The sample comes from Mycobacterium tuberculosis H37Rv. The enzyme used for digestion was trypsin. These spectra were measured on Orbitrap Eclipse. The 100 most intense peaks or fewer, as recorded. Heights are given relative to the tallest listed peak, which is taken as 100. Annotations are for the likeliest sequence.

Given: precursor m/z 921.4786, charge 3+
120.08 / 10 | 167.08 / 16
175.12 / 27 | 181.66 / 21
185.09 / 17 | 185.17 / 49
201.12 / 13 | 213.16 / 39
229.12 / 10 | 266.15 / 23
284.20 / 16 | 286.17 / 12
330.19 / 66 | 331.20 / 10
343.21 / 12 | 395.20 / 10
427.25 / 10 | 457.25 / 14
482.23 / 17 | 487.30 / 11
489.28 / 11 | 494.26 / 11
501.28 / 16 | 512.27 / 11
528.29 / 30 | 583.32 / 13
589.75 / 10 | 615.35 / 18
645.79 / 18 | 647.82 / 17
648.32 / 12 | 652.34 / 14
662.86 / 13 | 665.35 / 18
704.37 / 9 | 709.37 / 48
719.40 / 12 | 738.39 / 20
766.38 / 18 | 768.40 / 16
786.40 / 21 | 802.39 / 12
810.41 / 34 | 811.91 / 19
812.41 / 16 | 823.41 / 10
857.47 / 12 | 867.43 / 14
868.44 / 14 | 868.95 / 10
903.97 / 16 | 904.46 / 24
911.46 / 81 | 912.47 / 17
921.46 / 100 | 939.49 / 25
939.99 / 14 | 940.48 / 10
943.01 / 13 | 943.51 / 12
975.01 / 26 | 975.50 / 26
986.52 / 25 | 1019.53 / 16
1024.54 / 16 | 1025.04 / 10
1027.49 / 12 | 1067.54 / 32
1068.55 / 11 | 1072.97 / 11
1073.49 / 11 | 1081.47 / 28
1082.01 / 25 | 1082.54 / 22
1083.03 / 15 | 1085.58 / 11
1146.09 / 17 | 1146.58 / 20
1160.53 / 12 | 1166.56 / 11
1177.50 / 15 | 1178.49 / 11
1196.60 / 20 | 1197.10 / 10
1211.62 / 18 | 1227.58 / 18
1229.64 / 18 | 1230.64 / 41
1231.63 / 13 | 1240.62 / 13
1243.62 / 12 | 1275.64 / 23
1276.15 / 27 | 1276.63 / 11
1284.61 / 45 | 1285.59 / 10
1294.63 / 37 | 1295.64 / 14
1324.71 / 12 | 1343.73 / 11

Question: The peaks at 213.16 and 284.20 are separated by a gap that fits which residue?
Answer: gap=71.04; residue=alanine (A); residue mass=71.04

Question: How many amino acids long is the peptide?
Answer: Residues: 31.

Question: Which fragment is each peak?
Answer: 185.17 = a2; 1230.64 = y14-CH4SO; 213.16 = b2; 1294.63 = y14; 528.29 = y6; 1276.15 = y29²⁺ 13C; 175.12 = y1; 975.01 = y22²⁺; 975.50 = y22²⁺ 13C; 939.49 = y21²⁺; 1275.64 = y29²⁺; 1196.60 = y27²⁺; 811.91 = y18²⁺; 665.35 = y7; 1146.09 = y26²⁺; 647.82 = y14²⁺; 284.20 = b3; 812.41 = y18²⁺ 13C; 1019.53 = y11; 903.97 = y20²⁺; 1024.54 = y23²⁺; 768.40 = y17²⁺; 1295.64 = y14 13C; 939.99 = y21²⁺ 13C; 943.01 = y22-CH4SO²⁺; 1231.63 = y14-CH4SO 13C; 943.51 = y22-CH4SO²⁺ 13C; 343.21 = y3; 648.32 = y14²⁺ 13C; 1343.73 = y15-CH4SO; 1166.56 = y12; 1197.10 = y27²⁺ 13C; 940.48 = y21²⁺ 13C2; 1025.04 = y23²⁺ 13C; 704.37 = y15²⁺

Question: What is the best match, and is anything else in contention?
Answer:
* VIASTGADVAAALSGAIGAM(ox)SGPLHGGAPAR	near certain

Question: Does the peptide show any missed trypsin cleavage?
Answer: No, none.

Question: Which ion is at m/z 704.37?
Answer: Peak m/z 704.37 -> y15²⁺: the last 15 residues (IGAMSGPLHGGAPAR), charge 2+.